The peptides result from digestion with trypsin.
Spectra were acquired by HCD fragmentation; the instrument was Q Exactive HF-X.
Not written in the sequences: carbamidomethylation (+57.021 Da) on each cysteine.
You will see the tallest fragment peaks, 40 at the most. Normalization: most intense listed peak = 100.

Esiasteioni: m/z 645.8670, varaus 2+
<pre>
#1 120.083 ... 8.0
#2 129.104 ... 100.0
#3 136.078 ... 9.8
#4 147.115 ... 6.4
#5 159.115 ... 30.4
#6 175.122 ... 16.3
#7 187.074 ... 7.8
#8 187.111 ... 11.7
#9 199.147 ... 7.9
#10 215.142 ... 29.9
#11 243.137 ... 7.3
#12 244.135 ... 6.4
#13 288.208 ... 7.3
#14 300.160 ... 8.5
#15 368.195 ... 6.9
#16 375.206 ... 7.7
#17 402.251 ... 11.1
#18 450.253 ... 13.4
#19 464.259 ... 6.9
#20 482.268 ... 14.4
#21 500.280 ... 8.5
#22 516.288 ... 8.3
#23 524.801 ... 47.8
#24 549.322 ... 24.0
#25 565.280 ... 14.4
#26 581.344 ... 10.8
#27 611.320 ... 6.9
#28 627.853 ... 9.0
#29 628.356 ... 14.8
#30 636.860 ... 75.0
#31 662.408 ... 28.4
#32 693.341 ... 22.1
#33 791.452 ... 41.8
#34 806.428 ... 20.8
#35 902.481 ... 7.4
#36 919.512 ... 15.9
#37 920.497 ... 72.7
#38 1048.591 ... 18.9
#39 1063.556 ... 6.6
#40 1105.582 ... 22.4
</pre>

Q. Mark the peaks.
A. 120.083: immonium F | 175.122: y1 | 215.142: a2 | 243.137: b2 | 288.208: y2 | 375.206: internal-LFN | 402.251: y3 | 482.268: b4-H2O | 500.280: b4 | 516.288: y8-NH3++ | 524.801: y8++ | 549.322: y4 | 581.344: y9++ | 636.860: precursor-H2O++ | 662.408: y5 | 791.452: y6 | 902.481: y7-H2O | 920.497: y7 | 1048.591: y8

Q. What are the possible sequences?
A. ELKEELFNLR
ID confidence: 0.99
Also possible: nothing close

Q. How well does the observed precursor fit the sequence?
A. The mass error is +16.6 ppm, as the calculated m/z is 645.8563.

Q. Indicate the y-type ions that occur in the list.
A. y1, y2, y3, y4, y5, y6, y7, y8 and y9.